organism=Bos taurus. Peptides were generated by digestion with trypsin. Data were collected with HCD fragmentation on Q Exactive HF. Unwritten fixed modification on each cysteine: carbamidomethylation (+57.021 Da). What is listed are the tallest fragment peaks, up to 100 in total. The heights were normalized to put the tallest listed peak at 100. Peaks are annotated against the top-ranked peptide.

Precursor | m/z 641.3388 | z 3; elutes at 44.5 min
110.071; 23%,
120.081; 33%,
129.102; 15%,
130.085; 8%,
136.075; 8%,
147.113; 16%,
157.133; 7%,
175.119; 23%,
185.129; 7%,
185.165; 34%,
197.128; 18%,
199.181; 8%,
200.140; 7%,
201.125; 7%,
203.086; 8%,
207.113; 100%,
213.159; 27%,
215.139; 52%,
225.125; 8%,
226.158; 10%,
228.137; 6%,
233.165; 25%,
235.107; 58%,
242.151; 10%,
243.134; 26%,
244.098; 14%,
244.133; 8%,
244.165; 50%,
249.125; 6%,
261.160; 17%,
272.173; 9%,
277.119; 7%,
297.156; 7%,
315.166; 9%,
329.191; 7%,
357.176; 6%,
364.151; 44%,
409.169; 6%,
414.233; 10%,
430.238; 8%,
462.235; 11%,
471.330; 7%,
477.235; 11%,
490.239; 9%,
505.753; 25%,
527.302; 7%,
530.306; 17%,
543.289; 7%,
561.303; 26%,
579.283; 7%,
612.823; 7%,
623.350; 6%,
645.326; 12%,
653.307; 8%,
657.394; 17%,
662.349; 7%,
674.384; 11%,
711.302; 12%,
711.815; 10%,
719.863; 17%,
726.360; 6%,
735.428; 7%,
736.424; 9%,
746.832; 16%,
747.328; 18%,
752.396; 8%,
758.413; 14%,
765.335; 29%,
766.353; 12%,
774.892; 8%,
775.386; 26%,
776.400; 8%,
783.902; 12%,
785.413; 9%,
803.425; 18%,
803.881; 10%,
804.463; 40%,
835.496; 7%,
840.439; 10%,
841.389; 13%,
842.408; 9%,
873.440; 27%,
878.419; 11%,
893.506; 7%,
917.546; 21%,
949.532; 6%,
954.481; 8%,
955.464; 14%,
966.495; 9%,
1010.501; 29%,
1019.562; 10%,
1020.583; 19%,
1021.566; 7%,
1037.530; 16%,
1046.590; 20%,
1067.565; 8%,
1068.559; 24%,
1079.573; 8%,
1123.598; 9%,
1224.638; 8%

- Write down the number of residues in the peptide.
  17 amino acid residues.

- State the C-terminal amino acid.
  The residue is arginine (R).

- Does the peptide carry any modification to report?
  Negative.

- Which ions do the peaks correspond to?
  175.119 y1+
530.306 y5+
645.326 y6+
758.413 y7+
873.440 y8+
1010.501 y9+
505.753 y9++
1123.598 y10+
1224.638 y11+
612.823 y11++
662.349 y12++
719.863 y13++
783.902 y14++
840.439 y15++
243.134 b2+
774.892 y14-H2O++
775.386 y14-NH3++
225.125 b2-H2O+
215.139 a2+
357.176 int IQD
110.071 immonium H

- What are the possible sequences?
  EIIQDVTLHDLDVANAR, very strong